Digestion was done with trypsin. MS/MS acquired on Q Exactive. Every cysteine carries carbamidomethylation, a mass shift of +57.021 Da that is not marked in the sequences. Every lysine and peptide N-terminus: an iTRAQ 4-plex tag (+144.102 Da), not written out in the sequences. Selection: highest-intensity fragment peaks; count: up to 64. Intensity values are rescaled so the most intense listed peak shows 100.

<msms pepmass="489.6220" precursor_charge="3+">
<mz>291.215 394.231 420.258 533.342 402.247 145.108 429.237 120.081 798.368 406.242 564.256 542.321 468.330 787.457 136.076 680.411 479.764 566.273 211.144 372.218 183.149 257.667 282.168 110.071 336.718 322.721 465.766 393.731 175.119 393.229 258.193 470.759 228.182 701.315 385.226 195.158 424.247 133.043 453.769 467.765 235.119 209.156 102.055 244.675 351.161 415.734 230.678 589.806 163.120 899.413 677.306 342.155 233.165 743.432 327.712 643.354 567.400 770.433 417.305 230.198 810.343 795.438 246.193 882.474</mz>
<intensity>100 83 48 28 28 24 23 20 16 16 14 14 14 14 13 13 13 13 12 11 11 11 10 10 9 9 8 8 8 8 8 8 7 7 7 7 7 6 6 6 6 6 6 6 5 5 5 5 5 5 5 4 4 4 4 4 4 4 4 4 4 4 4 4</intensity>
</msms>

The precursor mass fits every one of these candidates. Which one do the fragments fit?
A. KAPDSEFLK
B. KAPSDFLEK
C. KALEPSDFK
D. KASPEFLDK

(B)
Matches (b and y ions) = 8 for A, 13 for B, 4 for C and 7 for D.

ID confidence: firm, 99%
Annotation:
291.22	y1
420.26	y2
533.34	y3
680.41	y4
795.44	y5
882.47	y6
417.31	b1
209.16	b1^2
244.68	b2^2
336.72	b4^2
787.46	b5
394.23	b5^2
467.77	b6^2
402.25	y2-18
327.71	b4-18^2
770.43	b5-17
385.23	b5-18^2
102.06	imm E
120.08	imm F
145.11	whole tag